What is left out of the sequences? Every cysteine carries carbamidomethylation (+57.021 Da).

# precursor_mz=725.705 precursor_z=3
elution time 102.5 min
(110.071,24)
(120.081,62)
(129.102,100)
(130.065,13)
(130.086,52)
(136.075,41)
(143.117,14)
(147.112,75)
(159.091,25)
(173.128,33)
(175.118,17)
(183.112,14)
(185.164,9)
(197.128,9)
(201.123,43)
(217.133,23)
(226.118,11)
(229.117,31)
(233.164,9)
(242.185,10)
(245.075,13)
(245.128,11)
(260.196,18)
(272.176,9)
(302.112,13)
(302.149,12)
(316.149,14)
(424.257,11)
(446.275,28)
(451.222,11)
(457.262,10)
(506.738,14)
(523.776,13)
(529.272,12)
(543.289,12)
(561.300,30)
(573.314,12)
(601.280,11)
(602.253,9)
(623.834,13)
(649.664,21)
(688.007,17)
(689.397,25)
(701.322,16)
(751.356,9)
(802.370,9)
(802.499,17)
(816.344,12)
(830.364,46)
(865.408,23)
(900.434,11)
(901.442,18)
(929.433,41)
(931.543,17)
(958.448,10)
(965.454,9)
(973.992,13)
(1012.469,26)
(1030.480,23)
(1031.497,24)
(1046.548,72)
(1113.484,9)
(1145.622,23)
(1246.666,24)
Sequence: IDGDKD[Dehydrated]GFVTVDELKDWIK [0.45] / IDGD[Dehydrated]KDGFVTVDELKDWIK [0.45] / another sequence or form [0.10]
Too few site-determining ions to place the modification firmly.
Protein match: Calumenin (CALU, O43852)
Location: 80-98
Taxon: Homo sapiens
Peak labels under the best match:
120.08  Imm-F
129.10  y1-H2O
130.09  y1-NH3
147.11  y1
159.09  Imm-W
201.12  a2
226.12  int. KD[Dehydrated]
229.12  b2
242.19  y2-H2O
245.08  int. DE
260.20  y2
302.11  int. DW
316.15  int. TVD
446.28  y3
457.26  y7-H2O^2
506.74  b10-H2O^2
523.78  y8^2
543.29  y4-H2O
561.30  y4
573.31  y9^2
623.83  y10^2
649.66  y17^3
688.01  y18^3
689.40  y5
802.37  a8
830.36  b8
865.41  b16^2
901.44  a9
929.43  b9
958.45  b17^2
973.99  y17^2
1012.47  b10-H2O
1030.48  b10
1031.50  y18^2
1046.55  y8
1145.62  y9
1246.67  y10

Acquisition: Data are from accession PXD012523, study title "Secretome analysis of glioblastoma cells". Sample from Homo sapiens. Sample details: strain: LN308 glioblastoma cell line; material: conditioned medium (secretome); medium: serum-free DMEM; extract: ethanol-precipitated proteins, tryptic digest. Proteolytic enzyme: trypsin. Note that the data were acquired on Q Exactive with HCD fragmentation.